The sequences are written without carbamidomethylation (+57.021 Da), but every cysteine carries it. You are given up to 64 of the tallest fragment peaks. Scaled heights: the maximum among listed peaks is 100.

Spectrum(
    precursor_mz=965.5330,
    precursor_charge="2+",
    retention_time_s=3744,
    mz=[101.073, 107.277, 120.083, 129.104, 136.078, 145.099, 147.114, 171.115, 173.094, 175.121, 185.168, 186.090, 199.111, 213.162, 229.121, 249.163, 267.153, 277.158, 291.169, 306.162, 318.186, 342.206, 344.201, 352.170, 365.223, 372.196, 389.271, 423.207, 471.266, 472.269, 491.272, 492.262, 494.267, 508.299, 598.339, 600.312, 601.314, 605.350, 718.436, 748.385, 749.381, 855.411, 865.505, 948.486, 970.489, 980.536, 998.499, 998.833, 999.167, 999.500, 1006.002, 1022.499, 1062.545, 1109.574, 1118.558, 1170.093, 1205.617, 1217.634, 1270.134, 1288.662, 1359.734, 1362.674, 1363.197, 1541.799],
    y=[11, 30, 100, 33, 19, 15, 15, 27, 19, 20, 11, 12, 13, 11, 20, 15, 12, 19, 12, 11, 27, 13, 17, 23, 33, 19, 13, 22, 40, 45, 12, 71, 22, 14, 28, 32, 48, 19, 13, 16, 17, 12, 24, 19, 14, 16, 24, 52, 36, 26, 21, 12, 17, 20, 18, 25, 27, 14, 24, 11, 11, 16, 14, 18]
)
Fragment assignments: 147.114 -> y1 +K; 291.169 -> y3 +SG; 1541.799 -> y14; 120.083 -> imm(F); 136.078 -> imm(Y)
Proposed peptide: KLFPSLSQLLDAYYSGK [possible, 60%]; else another sequence or form [possible, 40%]
Precursor neutral mass: 1929.051 Da

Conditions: Conditions of this sample: material: bacterial cells; medium: meat simulation medium; time: exponential growth phase. Protein cleavage by trypsin. The mass spectrometer used was Q Exactive HF-X, with HCD as the fragmentation method.